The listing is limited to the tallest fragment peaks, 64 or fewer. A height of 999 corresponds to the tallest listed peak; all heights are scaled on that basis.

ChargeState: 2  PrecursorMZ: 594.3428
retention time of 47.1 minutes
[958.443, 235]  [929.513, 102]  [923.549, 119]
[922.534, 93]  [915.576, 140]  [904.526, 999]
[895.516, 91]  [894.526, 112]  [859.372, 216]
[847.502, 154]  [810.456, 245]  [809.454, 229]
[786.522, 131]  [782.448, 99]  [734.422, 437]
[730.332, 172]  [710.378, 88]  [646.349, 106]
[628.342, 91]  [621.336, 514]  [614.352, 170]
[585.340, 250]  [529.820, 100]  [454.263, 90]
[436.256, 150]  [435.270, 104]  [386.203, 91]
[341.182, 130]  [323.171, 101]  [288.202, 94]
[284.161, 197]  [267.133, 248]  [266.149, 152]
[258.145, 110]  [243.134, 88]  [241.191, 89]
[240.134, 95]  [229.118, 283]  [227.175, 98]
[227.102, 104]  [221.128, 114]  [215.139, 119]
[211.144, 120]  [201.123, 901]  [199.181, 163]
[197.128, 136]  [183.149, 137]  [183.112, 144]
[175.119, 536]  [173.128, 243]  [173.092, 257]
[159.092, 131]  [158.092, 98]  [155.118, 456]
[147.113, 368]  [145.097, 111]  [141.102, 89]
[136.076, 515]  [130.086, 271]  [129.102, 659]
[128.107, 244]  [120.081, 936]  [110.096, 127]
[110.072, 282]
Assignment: [+26.0157]-EKGLLGEFLR (confidence 55%)
Fragment annotation:
120.081	F immonium
158.092	y1-NH3
175.119	y1
266.149	b2-H2O
267.133	b2-NH3
284.161	b2
288.202	y2
323.171	b3-H2O
341.182	b3
435.270	y3
436.256	b4-H2O
454.263	b4
585.340	prec-H2O^2
621.336	y5
734.422	y6
847.502	y7
904.526	y8

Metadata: Sampled organism(s): Homo sapiens. Sample conditions: extract: 3-10 kDa ultrafiltration fraction. The peptides come from proteins digested with trypsin. Instrument: Orbitrap Fusion Lumos; fragmentation: HCD.